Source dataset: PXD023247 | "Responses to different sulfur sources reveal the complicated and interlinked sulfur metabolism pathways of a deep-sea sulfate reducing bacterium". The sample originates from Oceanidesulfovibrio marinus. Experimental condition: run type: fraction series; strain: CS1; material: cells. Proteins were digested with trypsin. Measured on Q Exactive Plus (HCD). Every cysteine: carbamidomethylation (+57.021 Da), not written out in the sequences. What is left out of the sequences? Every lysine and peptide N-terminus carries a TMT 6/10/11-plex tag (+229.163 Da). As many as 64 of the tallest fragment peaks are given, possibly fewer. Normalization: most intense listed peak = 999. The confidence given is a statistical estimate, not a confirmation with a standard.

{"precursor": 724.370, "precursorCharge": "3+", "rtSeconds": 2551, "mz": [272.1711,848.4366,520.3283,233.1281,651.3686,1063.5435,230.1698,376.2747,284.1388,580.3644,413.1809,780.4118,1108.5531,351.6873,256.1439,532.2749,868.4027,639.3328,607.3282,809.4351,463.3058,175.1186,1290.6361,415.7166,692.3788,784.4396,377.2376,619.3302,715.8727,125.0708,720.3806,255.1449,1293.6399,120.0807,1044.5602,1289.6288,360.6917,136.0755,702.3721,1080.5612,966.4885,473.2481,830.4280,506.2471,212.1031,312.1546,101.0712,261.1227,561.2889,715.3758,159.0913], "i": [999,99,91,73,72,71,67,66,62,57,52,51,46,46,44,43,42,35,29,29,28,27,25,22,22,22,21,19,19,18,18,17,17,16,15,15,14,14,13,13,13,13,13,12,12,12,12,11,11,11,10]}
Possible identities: {"EM[Oxidation]LTQPYPWEMGSK": 0.99}
Calculated monoisotopic mass: 2170.0844 Da | Share of listed intensity explained: 34% | Bonds covered: 11 of 13 | Measured neutral mass: 2170.088 Da | Order not fixed by the main ion series: E1-M2, P6-Y7
What each peak is: y_1 +K 376.2747 | y_2 +S 463.3058 | y_3 +G 520.3283 | y_4 +M 651.3686 | y_5 +E 780.4118 | y_6 +W 966.4885 | y_7 +P 1063.5435 | y_7++ 532.2749 | b_2 +EM[Oxidation] 506.2471 | b_3 +L 619.3302 | b_4 +T 720.3806 | b_5 +Q 848.4366 | b_7 +PY 1108.5531 | b_4-H2O 702.3721 | b_5-CH4SO 784.4396 | b_5-H2O 830.4280 | b_7-CH4SO 1044.5602 | a_4 692.3788 | a_7 1080.5612 | internal PWE 413.1809 | immonium Q 101.0712 | immonium Y 136.0755 | immonium W 159.0913 | whole tag 230.1698
Probable co-eluting peptide: FFDNDGFK, charge 2, m/z 724.39; its peaks: y_3 580.3644 | b_3 639.3328 | y_5 809.4351 | b_5 868.4027